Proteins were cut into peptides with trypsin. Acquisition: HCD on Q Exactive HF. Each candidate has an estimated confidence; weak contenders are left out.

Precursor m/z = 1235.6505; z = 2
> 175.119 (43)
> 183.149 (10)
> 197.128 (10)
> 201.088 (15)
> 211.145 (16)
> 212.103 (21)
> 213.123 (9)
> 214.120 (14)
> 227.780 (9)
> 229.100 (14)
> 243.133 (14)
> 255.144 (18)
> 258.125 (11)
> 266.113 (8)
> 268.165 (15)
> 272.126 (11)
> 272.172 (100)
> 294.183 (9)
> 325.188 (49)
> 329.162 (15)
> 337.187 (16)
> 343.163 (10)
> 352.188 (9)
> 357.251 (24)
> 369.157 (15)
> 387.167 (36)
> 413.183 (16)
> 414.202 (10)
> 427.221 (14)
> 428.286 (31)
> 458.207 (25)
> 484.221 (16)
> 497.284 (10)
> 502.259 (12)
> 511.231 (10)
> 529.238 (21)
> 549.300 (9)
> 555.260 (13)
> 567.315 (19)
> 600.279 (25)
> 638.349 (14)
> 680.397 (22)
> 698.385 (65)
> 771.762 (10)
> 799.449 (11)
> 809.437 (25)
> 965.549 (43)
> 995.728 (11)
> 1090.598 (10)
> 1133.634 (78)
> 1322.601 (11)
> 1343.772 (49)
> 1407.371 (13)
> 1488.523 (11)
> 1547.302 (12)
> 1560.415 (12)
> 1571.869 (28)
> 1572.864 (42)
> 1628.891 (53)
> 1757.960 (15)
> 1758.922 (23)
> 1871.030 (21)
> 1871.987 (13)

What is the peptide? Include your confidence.
AEWAAALEGPMPLPAPAVPVTEPR
Conf.: almost certain

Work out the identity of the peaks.
272.172: y2, 1133.634: y11, 698.385: y6, 1628.891: y16, 1343.772: y13, 965.549: y9, 175.119: y1, 1572.864: y15 iso1, 387.167: b3, 1571.869: y15, 600.279: b6, 458.207: b4, 529.238: b5, 1871.030: y18, 255.144: y2-NH3, 337.187: internal PAPA, 211.145: internal PL, 369.157: b3-H2O, 268.165: internal PAV, 201.088: b2, 329.162: internal WAA, 229.100: internal PM, 214.120: internal AAA, 243.133: internal LE, 427.221: internal PVTE, 502.259: y4, 258.125: internal WA, 183.149: internal PL-CO, 197.128: internal VP, 511.231: b5-H2O

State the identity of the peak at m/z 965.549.
Identity of m/z 965.549: y9 - the last 9 residues (PAVPVTEPR), charge 1+.

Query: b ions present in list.
b2, b3, b4, b5 and b6.

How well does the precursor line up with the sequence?
The computed m/z is 1235.6436; the error is therefore +5.6 ppm.